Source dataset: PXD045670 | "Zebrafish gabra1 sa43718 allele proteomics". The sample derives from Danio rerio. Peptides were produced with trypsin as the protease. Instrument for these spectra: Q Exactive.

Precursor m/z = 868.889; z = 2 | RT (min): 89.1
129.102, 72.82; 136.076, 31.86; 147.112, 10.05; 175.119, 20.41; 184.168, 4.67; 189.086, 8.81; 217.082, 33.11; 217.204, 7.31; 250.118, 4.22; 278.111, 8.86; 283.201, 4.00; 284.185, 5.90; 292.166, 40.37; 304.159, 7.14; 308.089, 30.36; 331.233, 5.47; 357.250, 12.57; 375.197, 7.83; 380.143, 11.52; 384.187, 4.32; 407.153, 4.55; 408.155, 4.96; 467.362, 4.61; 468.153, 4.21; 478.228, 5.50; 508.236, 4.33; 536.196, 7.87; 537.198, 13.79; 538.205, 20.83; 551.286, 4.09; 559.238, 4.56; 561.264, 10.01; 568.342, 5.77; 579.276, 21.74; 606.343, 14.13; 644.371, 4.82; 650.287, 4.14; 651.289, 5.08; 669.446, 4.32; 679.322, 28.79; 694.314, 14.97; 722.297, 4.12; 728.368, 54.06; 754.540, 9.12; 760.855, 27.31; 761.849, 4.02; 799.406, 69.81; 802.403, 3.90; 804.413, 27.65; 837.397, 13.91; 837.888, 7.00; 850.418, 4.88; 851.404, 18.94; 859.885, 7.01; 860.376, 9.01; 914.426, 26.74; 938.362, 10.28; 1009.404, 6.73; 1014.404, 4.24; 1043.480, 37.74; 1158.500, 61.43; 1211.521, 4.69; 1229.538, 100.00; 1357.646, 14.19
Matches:
#1 SEYKADEDAPQQAER - 99%
Molecular formula: C71H109N21O30
Calculated mass: 1735.7649 Da
Matched intensity: 65%
From protein: Heterogeneous nuclear ribonucleoprotein U-like protein 1 (hnrnpul1l, A0A8M1RF06)
Residues: 195-209
Measured neutral mass: 1735.763 Da
Residues whose order the peaks leave open: S1-E2, P10-Q12
Labelled peaks:
129.102, 72.82 (unknown); 136.076, 31.86 (immonium Y); 147.112, 10.05 (unknown); 175.119, 20.41 (y1); 184.168, 4.67 (unknown); 189.086, 8.81 (a2); 217.082, 33.11 (b2); 217.204, 7.31 (unknown); 250.118, 4.22 (unknown); 278.111, 8.86 (unknown); 283.201, 4.00 (unknown); 284.185, 5.90 (unknown); 292.166, 40.37 (YK internal); 304.159, 7.14 (y2); 308.089, 30.36 (unknown); 331.233, 5.47 (unknown); 357.250, 12.57 (unknown); 375.197, 7.83 (y3); 380.143, 11.52 (b3); 384.187, 4.32 (unknown); 407.153, 4.55 (unknown); 408.155, 4.96 (unknown); 467.362, 4.61 (unknown); 468.153, 4.21 (unknown); 478.228, 5.50 (YKAD internal); 508.236, 4.33 (b4); 536.196, 7.87 (unknown); 537.198, 13.79 (unknown); 538.205, 20.83 (unknown); 551.286, 4.09 (a5); 559.238, 4.56 (unknown); 561.264, 10.01 (b5-H2O); 568.342, 5.77 (unknown); 579.276, 21.74 (b5); 606.343, 14.13 (unknown); 644.371, 4.82 (unknown); 650.287, 4.14 (unknown); 651.289, 5.08 (unknown); 669.446, 4.32 (unknown); 679.322, 28.79 (y12²⁺); 694.314, 14.97 (b6); 722.297, 4.12 (unknown); 728.368, 54.06 (y6); 754.540, 9.12 (unknown); 760.855, 27.31 (y13²⁺); 761.849, 4.02 (unknown); 799.406, 69.81 (y7); 802.403, 3.90 (unknown); 804.413, 27.65 (unknown); 837.397, 13.91 (unknown); 837.888, 7.00 (unknown); 850.418, 4.88 (unknown); 851.404, 18.94 (unknown); 859.885, 7.01 (prec-H2O²⁺); 860.376, 9.01 (prec-NH3²⁺); 914.426, 26.74 (y8); 938.362, 10.28 (b8); 1009.404, 6.73 (b9); 1014.404, 4.24 (unknown); 1043.480, 37.74 (y9); 1158.500, 61.43 (y10); 1211.521, 4.69 (y11-H2O); 1229.538, 100.00 (y11); 1357.646, 14.19 (y12)